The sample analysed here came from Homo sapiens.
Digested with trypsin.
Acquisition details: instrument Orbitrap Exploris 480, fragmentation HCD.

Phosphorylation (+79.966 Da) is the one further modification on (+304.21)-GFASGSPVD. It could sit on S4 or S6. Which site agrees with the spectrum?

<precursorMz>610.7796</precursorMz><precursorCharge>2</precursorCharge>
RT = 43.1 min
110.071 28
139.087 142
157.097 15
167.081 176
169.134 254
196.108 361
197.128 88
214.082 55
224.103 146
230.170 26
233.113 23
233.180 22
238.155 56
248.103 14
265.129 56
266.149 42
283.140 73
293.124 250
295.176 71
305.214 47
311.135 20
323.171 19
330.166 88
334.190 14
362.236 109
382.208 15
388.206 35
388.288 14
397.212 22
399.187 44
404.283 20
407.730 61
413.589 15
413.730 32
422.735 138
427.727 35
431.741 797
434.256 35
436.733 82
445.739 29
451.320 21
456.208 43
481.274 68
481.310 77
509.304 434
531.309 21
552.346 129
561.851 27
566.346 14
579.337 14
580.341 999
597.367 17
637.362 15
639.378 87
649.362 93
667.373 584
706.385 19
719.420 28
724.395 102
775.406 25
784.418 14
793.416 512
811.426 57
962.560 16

The modification lies on S6, hence (+304.21)-GFASGS(+79.97)PVD. The fragment evidence, b4 at 667.373 and b5 at 724.395, agrees with S6 but not with S4.

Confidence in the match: firm, 99%
Fragment assignments:
- b3, 580.34
- b4, 667.37
- b6-H3PO4, 793.42
- b2, 509.30
- int. PV-CO, 169.13
- a3, 552.35
- b1, 362.24
- b5, 724.40
- b4-H2O, 649.36
- y3, 330.17
- int. PV, 197.13
- a4, 639.38
- a2, 481.31
- tag ion, 305.21
- y4-H3PO4, 399.19
- y5-H3PO4, 456.21
- y2, 233.11
- b5-H2O, 706.39